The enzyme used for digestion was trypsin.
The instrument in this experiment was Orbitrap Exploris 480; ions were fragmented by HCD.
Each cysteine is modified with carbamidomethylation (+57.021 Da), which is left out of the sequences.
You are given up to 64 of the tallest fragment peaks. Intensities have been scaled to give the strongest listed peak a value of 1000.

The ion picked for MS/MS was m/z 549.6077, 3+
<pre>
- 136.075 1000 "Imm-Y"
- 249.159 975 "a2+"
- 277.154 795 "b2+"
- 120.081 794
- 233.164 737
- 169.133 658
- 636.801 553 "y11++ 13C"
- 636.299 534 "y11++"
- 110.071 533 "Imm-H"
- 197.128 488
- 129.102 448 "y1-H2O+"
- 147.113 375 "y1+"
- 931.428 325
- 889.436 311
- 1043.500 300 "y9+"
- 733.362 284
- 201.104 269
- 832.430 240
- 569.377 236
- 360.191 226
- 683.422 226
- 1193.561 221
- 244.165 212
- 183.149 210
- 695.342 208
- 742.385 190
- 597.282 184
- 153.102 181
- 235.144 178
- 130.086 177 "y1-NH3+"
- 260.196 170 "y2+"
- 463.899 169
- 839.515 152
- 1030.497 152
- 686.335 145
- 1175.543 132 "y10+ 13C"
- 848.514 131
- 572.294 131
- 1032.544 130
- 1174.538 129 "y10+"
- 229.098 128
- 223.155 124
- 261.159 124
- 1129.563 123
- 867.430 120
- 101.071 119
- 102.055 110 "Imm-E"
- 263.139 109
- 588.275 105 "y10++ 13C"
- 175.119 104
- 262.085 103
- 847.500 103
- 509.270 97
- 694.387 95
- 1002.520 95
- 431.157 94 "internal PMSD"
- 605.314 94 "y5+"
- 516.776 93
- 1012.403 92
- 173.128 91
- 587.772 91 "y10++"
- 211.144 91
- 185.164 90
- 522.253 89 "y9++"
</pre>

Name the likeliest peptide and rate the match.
{"YLVPMSDVHTDEIK": 0.99}
Another precursor seems to contribute: M(ox)NNLQSIVSHFNTK, charge 3, m/z 550.27; its peaks: b2+ at 262.085, y4+ at 509.270, y6+ at 733.362, y7+ at 832.430, y9+ at 1032.544